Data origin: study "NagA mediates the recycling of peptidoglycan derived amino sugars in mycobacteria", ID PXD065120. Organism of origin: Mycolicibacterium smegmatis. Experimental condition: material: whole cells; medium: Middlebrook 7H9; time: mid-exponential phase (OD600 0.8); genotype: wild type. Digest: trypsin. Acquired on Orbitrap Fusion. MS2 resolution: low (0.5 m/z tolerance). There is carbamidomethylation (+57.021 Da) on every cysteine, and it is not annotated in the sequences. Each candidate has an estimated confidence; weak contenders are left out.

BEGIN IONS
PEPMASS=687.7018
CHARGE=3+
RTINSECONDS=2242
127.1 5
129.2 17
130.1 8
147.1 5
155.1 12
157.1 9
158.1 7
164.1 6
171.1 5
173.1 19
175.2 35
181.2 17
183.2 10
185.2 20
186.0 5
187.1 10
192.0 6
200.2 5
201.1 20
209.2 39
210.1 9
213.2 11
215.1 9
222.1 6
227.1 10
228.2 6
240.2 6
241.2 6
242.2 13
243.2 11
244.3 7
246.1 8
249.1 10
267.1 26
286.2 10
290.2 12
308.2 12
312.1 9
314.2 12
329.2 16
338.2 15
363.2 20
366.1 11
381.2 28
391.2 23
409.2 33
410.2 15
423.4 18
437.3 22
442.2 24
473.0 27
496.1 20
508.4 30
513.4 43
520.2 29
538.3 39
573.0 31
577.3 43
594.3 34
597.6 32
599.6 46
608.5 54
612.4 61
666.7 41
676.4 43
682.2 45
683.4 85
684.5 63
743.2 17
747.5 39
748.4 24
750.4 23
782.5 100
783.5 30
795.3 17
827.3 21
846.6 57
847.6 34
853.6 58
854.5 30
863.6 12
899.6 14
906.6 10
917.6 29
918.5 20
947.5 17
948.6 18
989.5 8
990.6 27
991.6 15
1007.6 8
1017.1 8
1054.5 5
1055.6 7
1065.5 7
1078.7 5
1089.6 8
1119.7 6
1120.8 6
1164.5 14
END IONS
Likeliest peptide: EAAHEVIKEHAVAVALAM[Oxidation]R (99%)
Mods: oxidation on M18
Mass error: -0.1 ppm
Source protein: Adenylosuccinate lyase (purB, A0R4I6)
Protein positions: 387-405
Taxon: Mycolicibacterium smegmatis
Measured neutral mass: 2060.084 Da
Order not fixed by the main ion series: E1-A2, V6-I7, K8-E9, A15-M18
Labelled peaks:
846.6 → y8
608.5 → b11²⁺
676.4 → y6
577.3 → y5
747.5 → y7
538.3 → b5
175.2 → y1
847.6 → y8+i
409.2 → b4
597.6 → y16³⁺
573.0 → b10²⁺
917.6 → y9
520.2 → b5-H2O
748.4 → y7+i
750.4 → b7
827.3 → y15²⁺
201.1 → b2
918.5 → y9+i
173.1 → a2
743.2 → b14²⁺
157.1 → y1-H2O
989.5 → b9-H2O
1007.6 → b9
1054.5 → y10